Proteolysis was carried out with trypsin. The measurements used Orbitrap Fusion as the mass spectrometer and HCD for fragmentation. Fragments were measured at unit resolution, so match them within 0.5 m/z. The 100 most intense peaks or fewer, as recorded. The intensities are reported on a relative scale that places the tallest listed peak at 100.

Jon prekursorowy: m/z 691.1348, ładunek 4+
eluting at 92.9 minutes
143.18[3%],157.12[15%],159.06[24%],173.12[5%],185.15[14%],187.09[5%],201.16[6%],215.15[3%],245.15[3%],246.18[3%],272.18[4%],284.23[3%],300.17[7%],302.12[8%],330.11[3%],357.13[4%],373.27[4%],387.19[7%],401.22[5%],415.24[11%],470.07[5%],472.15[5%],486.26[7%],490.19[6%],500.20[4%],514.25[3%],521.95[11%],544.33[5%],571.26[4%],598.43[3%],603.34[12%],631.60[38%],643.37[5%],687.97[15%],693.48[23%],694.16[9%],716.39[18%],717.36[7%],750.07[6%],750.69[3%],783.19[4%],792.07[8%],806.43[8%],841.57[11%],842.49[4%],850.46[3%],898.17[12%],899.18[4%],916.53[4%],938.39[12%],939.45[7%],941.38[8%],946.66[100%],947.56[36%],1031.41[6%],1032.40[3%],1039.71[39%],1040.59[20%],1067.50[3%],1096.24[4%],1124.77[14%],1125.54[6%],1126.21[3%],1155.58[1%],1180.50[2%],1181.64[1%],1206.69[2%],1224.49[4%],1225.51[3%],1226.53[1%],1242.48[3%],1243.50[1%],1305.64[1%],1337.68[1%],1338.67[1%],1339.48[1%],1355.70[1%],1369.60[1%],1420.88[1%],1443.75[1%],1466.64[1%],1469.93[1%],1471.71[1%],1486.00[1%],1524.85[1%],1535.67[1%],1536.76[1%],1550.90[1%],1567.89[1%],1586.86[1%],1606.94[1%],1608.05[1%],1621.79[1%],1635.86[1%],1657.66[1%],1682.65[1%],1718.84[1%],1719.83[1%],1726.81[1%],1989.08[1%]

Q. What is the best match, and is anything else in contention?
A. LADDVGIWPLVVIRGDVHYVQIGAR (0.99)

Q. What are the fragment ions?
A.
* 946.66 = y17++
* 1039.71 = y18++
* 631.60 = y17+++
* 159.06 = W immonium
* 693.48 = y18+++
* 157.12 = a2 or y1-H2O
* 185.15 = b2
* 1124.77 = y20++
* 898.17 = y16++
* 938.39 = y17-NH3++
* 521.95 = y9++
* 415.24 = b4
* 841.57 = y15++
* 806.43 = y7
* 792.07 = y14++
* 300.17 = b3
* 486.26 = a5
* 387.19 = a4
* 544.33 = y5
* 643.37 = y6
* 272.18 = a3
* 571.26 = b6
* 1096.24 = y19++
* 246.18 = y2
* 514.25 = b5

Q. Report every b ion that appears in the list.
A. b2, b3, b4, b5 and b6.

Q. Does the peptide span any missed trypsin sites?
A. 1: after R14.

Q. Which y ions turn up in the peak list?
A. y2, y5, y6, y7, y9, y14, y15, y16, y17, y18, y19 and y20.

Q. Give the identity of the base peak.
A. Ion y17++ is the peak at m/z 946.66: the last 17 residues (PLVVIRGDVHYVQIGAR), charge 2+.